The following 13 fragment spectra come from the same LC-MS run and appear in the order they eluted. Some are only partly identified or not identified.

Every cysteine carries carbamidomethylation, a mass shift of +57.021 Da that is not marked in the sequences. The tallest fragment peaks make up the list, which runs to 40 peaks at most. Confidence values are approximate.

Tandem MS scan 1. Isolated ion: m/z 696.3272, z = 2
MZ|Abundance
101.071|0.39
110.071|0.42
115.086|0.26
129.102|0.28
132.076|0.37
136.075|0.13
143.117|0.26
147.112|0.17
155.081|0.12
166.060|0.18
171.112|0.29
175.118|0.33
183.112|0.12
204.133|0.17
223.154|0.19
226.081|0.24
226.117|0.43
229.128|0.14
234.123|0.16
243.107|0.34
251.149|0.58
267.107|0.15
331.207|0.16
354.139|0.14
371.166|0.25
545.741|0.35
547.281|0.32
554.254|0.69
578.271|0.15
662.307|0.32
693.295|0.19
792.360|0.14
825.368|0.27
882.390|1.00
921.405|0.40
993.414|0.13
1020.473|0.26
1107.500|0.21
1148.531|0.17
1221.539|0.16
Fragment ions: 175.118 is y1+; 331.207 is y3+; 547.281 is y5+; 662.307 is y6+; 825.368 is y7+; 882.390 is y8+; 1107.500 is y10+; 554.254 is y10++; 1221.539 is y12+; 171.112 is b2+; 993.414 is y9-NH3+; 545.741 is y10-NH3++; 143.117 is a2+; 155.081 is GP internal; 226.117 is PQ internal; 101.071 is imm(Q); 136.075 is imm(Y)
Assignment: VAGGPQGYDSEGVR (90%)
PTMs: none; Formula: C58H90N18O22; Species: Sparus aurata; Order taken from the database: V1-A2, P5-Q6, S10-E11, G12-V13
Likely co-fragmented peptide: NQQVEVDCSVGR/2 at m/z 695.82, with 243.107 is b2+; 371.166 is b3+; 578.271 is y5+; 693.295 is y6+; 792.360 is y7+; 921.405 is y8+; 1020.473 is y9+; 1148.531 is y10+

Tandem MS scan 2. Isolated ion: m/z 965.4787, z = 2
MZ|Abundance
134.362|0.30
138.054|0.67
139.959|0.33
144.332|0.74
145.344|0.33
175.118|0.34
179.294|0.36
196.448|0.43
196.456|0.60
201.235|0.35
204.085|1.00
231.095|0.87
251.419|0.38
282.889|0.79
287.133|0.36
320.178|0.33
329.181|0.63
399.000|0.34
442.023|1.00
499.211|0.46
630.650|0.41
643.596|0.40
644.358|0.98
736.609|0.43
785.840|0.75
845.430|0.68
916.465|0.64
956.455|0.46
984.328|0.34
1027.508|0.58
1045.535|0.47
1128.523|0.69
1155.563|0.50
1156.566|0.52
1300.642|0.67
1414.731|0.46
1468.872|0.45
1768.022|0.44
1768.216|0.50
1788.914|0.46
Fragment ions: 644.358 is y6+; 845.430 is y9+; 916.465 is y10+; 1300.642 is y13+; 231.095 is b2+; 329.181 is y3-H2O+; 1155.563 is y12-NH3+; 499.211 is b5-H2O+; 287.133 is ASQ internal; 1156.566 is y12-NH3+ isotope
Assignment: TEASQIQQQAGGSPTVEAK (90%)
PTMs: none; Formula: C79H132N24O32; Species: Sparus aurata; Order taken from the database: T1-E2, A3-I6, G11-S13, P14-K19

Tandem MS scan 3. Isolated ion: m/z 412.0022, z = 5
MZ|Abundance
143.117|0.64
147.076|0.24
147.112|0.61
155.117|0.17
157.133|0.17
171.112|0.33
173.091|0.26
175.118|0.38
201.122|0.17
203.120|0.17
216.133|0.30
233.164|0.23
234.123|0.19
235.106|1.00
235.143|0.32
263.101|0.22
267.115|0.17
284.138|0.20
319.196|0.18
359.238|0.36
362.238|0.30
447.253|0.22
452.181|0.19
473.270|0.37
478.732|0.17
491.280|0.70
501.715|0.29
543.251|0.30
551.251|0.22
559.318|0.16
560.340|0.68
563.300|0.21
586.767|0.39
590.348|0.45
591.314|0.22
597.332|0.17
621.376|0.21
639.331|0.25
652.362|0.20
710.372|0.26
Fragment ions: 147.112 is y1+; 362.238 is y3+; 491.280 is y4+; 590.348 is y5+; 171.112 is b2+; 478.732 is b8++; 543.251 is b9++; 586.767 is b10++; 473.270 is y4-H2O+; 143.117 is a2+
Assignment: AVVHYRDDESMYVESKK (99%)
PTMs: none; Formula: C89H138N24O30S; Species: Sparus aurata; Order taken from the database: A1-V2, V3-D8, M11-Y12, S15-K16

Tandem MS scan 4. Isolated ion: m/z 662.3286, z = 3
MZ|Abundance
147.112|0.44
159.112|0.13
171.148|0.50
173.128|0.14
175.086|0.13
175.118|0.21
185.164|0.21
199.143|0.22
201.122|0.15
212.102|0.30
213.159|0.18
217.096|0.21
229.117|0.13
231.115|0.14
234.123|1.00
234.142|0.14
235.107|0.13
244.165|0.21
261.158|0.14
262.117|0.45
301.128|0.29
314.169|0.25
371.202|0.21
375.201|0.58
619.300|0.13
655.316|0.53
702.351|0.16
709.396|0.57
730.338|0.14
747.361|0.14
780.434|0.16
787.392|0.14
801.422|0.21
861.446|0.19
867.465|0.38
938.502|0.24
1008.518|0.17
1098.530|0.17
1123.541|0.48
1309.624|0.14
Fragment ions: 147.112 is y1+; 234.142 is y2+; 371.202 is y3+; 709.396 is y6+; 780.434 is y7+; 867.465 is y8+; 938.502 is y9+; 1098.530 is y10+; 1309.624 is y12+; 655.316 is y12++; 262.117 is b2+; 375.201 is b3+; 234.123 is a2+; 185.164 is LV-CO internal; 212.102 is NP internal; 213.159 is LV internal; 261.158 is FL internal
Assignment: NFLVSNPNCASAPQLHSK via the M+1 peak (90%)
PTMs: only the fixed ones; Formula: C85H134N26O27S; Order taken from the database: N1-F2, V4-N6, P7-N8, P13-L15

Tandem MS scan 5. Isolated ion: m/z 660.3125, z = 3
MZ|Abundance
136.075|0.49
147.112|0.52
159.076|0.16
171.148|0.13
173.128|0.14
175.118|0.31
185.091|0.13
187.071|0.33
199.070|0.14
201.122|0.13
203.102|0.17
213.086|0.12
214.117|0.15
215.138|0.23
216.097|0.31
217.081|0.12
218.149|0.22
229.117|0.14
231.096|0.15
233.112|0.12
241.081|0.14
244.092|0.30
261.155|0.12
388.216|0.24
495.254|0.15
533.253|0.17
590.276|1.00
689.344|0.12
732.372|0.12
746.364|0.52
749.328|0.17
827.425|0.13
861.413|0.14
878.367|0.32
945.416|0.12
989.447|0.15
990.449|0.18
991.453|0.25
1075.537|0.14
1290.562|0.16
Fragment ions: 147.112 is y1+; 218.149 is y2+; 533.253 is y5+; 590.276 is y6+; 689.344 is y7+; 746.364 is y8+; 989.447 is y11+; 732.372 is b6+; 861.413 is b7+; 990.449 is b8+; 1290.562 is b12+; 201.122 is y2-NH3+; 214.117 is GVG internal; 244.092 is EGG internal
Assignment: KPFMLDEEGGEGVGGEEAK (90%)
PTMs: none; Formula: C84H131N21O32S; Species: Sparus aurata; Order taken from the database: K1-D6, G9-E11, G15-E17

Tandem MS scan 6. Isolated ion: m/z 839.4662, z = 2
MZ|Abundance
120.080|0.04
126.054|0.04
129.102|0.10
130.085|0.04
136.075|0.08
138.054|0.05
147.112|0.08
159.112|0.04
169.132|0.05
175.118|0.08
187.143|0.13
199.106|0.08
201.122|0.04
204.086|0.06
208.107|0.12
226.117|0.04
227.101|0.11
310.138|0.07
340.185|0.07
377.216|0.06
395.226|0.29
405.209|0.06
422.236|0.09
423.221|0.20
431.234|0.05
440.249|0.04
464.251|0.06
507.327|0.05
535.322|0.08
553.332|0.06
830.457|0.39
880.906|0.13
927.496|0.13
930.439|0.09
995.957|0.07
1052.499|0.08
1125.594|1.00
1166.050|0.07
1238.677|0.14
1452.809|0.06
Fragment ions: 175.118 is y1+; 927.496 is y9+; 464.251 is y9++; 1125.594 is y11+; 1238.677 is y12+; 1452.809 is y14+; 226.117 is b2+; 440.249 is b4+; 553.332 is b5+; 208.107 is b2-H2O+; 310.138 is b3-NH3+; 422.236 is b4-H2O+; 423.221 is b4-NH3+; 535.322 is b5-H2O+; 199.106 is PT internal
Assignment: QPTIIPTPNSNVAIGR (90%)
PTMs: none; Formula: C73H124N22O23; Species: Sparus aurata; Order taken from the database: Q1-P2, T3-I4, P6-T7, P8-G15

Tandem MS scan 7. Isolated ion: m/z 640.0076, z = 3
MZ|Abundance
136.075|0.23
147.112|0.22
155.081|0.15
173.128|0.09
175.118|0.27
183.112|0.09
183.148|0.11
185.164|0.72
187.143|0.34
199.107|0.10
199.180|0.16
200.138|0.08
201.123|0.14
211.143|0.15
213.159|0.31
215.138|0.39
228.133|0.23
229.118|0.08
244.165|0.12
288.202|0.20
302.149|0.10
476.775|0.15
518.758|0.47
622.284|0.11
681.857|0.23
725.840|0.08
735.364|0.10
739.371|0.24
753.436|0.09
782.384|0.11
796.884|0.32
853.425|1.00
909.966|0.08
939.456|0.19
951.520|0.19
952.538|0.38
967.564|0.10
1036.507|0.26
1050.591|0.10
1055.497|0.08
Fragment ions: 175.118 is y1+; 288.202 is y2+; 681.857 is y12++; 739.371 is y13++; 796.884 is y14++; 853.425 is y15++; 909.966 is y16++; 213.159 is b2+; 185.164 is a2+; 201.123 is LD-CO internal; 229.118 is LD internal; 136.075 is imm(Y)
Assignment: VILDDLQAYRGAGEEIR (90%)
PTMs: none; Formula: C83H136N24O28; Species: Sparus aurata; Order taken from the database: L6-E15

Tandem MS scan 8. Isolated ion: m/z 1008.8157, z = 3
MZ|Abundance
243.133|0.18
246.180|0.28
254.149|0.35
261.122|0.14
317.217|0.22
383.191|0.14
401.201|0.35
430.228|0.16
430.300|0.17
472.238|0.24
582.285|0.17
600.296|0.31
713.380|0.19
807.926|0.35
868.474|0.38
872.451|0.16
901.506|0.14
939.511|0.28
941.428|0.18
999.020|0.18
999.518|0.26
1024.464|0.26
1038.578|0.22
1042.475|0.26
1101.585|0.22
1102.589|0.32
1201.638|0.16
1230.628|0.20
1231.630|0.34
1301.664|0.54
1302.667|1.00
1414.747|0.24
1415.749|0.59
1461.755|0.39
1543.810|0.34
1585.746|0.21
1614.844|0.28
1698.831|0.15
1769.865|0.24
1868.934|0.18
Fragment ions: 430.228 is y4+; 868.474 is y8+; 939.511 is y9+; 1038.578 is y10+; 1201.638 is y11+; 1461.755 is y13+; 941.428 is b9+; 1042.475 is b10+; 1024.464 is b10-H2O+
Assignment: ETTSHNSLATPCYTPYYVAPEVLGPEK (90%)
PTMs: only the fixed ones; Formula: C135H202N32O45S; Species: Sparus aurata; Order taken from the database: E1-A9, P11-T14, P15-Y16, P20-L23, G24-K27
Likely co-fragmented peptide: ASLEAQIAEAEERGELAVK/2 at m/z 1007.53, with 246.180 is y2+; 317.217 is y3+; 401.201 is b4+; 430.300 is y4+; 472.238 is b5+; 600.296 is b6+; 713.380 is b7+; 901.506 is y8+; 1101.585 is y10+; 1230.628 is y11+; 1301.664 is y12+; 1414.747 is y13+

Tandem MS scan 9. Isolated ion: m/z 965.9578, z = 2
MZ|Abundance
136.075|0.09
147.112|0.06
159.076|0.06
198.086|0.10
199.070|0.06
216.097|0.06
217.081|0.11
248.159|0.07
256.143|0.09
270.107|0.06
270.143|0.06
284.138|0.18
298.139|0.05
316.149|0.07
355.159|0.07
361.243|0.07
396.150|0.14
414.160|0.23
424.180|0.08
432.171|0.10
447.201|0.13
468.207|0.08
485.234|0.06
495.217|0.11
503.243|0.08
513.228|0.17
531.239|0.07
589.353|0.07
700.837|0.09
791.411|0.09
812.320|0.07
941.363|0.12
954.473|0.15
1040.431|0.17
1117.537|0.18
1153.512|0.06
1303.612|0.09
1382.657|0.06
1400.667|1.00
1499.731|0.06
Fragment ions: 147.112 is y1+; 248.159 is y2+; 361.243 is y3+; 589.353 is y5+; 791.411 is y7+; 954.473 is y8+; 1117.537 is y9+; 1303.612 is y10+; 1400.667 is y11+; 700.837 is y11++; 1499.731 is y12+; 216.097 is b3+; 432.171 is b5+; 531.239 is b6+; 1382.657 is y11-H2O+; 198.086 is b3-H2O+; 414.160 is b5-H2O+; 513.228 is b6-H2O+; 503.243 is a6+; 159.076 is SA internal; 199.070 is SE-H2O internal; 217.081 is SE internal; 256.143 is PW-CO internal; 284.138 is PW internal; 298.139 is SEV-H2O internal; 316.149 is SEV internal; 447.201 is PWY internal; 812.320 is PWYYSD internal; 136.075 is imm(Y)
Assignment: GSASEVPWYYSDEVLTK (99%)
PTMs: none; Formula: C88H127N19O30; Species: Sparus aurata; Order taken from the database: G1-A3, S4-E5, S11-D12, E13-V14

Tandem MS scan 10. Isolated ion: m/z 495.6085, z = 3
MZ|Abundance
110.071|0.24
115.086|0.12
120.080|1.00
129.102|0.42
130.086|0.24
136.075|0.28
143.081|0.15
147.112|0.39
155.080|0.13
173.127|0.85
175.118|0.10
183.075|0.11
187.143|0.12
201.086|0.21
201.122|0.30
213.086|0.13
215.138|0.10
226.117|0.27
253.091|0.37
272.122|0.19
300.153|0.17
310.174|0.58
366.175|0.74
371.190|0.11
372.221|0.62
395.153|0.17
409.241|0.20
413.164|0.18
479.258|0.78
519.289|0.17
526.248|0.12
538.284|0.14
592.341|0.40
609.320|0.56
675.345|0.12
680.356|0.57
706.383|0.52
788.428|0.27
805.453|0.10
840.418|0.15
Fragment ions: 147.112 is y1+; 310.174 is y2+; 409.241 is y3+; 538.284 is y4+; 609.320 is y5+; 680.356 is y6+; 253.091 is b2+; 366.175 is b3+; 479.258 is b4+; 592.341 is b5+; 706.383 is b6+; 805.453 is b7+; 129.102 is y1-H2O+; 130.086 is y1-NH3+; 788.428 is b7-NH3+; 115.086 is AA-CO internal; 143.081 is AA internal; 183.075 is AE-H2O internal; 201.086 is AE internal; 272.122 is AAE internal; 300.153 is AEV internal; 371.190 is VAAE internal; 110.071 is imm(H); 136.075 is imm(Y)
Assignment: DHLLLNVAAEVYK (99%)
PTMs: none; Formula: C68H109N17O20; Species: Sparus aurata; Order taken from the database: D1-H2

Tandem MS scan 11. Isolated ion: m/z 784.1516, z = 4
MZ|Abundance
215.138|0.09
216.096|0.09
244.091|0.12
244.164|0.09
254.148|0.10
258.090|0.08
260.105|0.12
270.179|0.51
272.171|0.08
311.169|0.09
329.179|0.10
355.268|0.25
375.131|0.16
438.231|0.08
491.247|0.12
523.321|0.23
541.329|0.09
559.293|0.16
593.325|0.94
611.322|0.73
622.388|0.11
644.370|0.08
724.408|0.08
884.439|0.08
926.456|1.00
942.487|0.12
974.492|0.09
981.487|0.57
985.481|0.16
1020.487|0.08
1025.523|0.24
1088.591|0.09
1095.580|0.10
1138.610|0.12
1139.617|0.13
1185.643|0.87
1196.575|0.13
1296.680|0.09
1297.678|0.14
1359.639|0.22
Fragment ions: 272.171 is y2+; 611.322 is y5+; 724.408 is y6+; 884.439 is y7+; 981.487 is y8+; 491.247 is y8++; 1196.575 is y10+; 1359.639 is y11+; 974.492 is y16++; 260.105 is b3+; 375.131 is b4+; 216.096 is GGT internal; 244.091 is GAD internal; 329.179 is LGGT internal; 355.268 is ILK internal
Assignment: MGADLGGTEILKPLQHIYSQPCIPNQPR (90%)
PTMs: only the fixed ones; Formula: C137H221N39O41S2; Order taken from the database: M1-A3, L5-K12, P13-I17, S19-Q20, P24-Q26, P27-R28

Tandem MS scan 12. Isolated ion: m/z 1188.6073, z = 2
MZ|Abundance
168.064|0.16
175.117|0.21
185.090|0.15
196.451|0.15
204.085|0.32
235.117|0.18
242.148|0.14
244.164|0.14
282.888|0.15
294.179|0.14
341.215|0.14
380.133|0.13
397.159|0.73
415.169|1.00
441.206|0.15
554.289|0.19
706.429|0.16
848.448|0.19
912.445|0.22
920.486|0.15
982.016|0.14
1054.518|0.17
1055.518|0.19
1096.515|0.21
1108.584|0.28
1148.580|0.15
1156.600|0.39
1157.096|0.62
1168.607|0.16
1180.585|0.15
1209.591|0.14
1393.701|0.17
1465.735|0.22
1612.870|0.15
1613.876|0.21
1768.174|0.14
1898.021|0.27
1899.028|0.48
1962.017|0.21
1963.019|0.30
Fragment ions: 294.179 is y2+; 554.289 is y4+; 912.445 is y8+; 1054.518 is y10+; 1962.017 is y18+; 415.169 is b3+; 1096.515 is b9+; 1209.591 is b10+; 1393.701 is b12+; 848.448 is y8-CH4SO+; 1898.021 is y18-CH4SO+; 397.159 is b3-H2O+; 1156.600 is parent-CH4SO++; 441.206 is PNTQ internal; 1055.518 is y10+ isotope; 1157.096 is parent-CH4SO++ isotope; 1899.028 is y18-CH4SO+ isotope; 1963.019 is y18+ isotope
Assignment: NYHPNTQIQILAAGAETM(+15.99)LFK (90%)
PTMs: oxidation on M18; Formula: C106H166N28O32S; Species: Sparus aurata; Order taken from the database: N1-H3, P4-Q9, G14-T17, M18-L19, F20-K21

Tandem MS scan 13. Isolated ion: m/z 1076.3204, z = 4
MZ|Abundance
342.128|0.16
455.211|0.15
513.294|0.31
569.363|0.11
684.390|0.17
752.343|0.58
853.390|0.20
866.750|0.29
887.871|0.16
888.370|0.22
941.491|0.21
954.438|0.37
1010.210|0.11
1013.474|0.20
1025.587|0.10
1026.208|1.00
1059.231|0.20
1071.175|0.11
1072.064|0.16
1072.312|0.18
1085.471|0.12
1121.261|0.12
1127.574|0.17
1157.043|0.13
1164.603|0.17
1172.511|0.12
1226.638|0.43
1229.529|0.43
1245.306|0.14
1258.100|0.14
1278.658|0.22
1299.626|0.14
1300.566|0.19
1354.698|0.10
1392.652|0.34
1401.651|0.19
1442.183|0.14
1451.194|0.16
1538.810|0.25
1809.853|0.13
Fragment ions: 1025.587 is y10+; 513.294 is y10++; 1538.810 is y28++; 1026.208 is y28+++; 1059.231 is y29+++; 1121.261 is y30+++; 1245.306 is y33+++; 569.363 is b5+; 684.390 is b6+; 941.491 is b8+; 1127.574 is b9+; 1226.638 is b10+; 1072.064 is parent-NH3++++; 1072.312 is parent-NH3++++ isotope
Assignment: KLVEVDQEWVPYSQDASLYLRPTFIGIEPSLGVSRPGR (60%)

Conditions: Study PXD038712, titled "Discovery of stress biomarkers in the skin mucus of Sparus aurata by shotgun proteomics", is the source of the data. This one is from Sparus aurata. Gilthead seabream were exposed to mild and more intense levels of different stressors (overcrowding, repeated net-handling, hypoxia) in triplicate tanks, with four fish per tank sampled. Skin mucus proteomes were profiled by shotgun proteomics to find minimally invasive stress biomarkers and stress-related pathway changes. Recorded for this sample: material: skin mucus; treatment: hypoxia. Digestion: trypsin. Mass spectrometer: Q Exactive.